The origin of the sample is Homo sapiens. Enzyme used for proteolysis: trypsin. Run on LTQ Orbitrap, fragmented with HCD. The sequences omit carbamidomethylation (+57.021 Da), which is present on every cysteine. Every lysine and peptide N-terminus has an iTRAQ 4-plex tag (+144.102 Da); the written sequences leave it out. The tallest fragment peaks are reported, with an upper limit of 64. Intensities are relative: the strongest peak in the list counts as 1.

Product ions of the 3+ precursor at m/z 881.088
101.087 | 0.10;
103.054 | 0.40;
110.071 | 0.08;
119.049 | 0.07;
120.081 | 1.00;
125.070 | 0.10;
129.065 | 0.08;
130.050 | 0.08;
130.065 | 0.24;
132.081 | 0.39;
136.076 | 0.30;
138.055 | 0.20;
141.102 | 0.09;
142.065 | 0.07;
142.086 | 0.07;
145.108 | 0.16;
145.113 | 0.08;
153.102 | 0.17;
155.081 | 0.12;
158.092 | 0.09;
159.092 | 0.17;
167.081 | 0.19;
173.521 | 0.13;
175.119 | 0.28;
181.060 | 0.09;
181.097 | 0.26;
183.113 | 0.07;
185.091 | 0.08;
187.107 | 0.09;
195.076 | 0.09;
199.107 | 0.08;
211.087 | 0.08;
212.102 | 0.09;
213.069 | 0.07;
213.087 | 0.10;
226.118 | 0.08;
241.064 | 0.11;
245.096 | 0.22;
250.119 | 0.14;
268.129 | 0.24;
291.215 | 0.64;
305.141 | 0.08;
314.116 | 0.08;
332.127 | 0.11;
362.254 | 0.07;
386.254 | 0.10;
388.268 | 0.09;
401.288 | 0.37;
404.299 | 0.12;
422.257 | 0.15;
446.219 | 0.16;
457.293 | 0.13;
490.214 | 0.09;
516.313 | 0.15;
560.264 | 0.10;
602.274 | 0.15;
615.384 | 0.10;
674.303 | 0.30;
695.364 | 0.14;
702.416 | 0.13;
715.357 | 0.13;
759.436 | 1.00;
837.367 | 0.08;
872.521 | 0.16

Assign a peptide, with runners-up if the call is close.
WDNNYGDGVSPM[Oxidation]SWIGSVDILR
Match probability: 99%
Could also be: none in contention

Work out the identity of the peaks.
* 136.076 = immonium Y
* 145.108 = tag ion
* 158.092 = y1-NH3
* 159.092 = immonium W
* 175.119 = y1
* 314.116 = internal SPM[Oxidation]-H2O
* 332.127 = internal SPM[Oxidation]
* 401.288 = y3
* 446.219 = b2
* 516.313 = y4
* 560.264 = b3
* 615.384 = y5
* 674.303 = b4
* 695.364 = y12^2+
* 702.416 = y6
* 759.436 = y7
* 837.367 = b5
* 872.521 = y8